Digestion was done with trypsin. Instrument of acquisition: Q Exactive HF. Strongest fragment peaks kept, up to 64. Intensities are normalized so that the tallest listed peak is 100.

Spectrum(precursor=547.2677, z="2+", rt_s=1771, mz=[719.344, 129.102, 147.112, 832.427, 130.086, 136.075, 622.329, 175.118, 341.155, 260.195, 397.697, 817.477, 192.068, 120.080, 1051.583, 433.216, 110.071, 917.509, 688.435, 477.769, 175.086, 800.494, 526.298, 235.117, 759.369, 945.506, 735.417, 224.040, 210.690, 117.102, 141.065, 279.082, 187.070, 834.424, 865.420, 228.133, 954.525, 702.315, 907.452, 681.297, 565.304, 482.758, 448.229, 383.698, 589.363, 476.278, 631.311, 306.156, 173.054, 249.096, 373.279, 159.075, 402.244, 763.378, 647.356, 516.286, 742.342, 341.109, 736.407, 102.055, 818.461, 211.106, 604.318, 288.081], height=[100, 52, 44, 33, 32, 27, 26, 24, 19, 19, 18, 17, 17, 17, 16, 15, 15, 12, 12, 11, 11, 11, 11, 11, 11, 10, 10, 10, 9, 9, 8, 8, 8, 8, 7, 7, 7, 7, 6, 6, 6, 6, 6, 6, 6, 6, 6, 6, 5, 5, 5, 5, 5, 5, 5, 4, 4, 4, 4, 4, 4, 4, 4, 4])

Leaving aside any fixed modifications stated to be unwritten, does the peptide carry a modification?
The answer is no.

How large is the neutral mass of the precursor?
The neutral mass is 1092.521 Da, from (m/z − 1.00728) × 2.

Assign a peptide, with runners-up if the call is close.
ADGDLGYINR
Reliability: 99%

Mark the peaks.
136.075 [imm Y], 159.075 [a2], 175.118 [y1], 187.070 [b2], 341.109 [b4-18], 402.244 [y3], 565.304 [y4], 622.329 [y5], 735.417 [y6], 832.427 [y7-18], 907.452 [y8]
Another precursor seems to contribute: VQAEYPHEVITTVR [z=3] - 228.133 [b2], 476.278 [y4], 589.363 [y5], 688.435 [y6], 817.477 [y7], 954.525 [y8], 1051.583 [y9]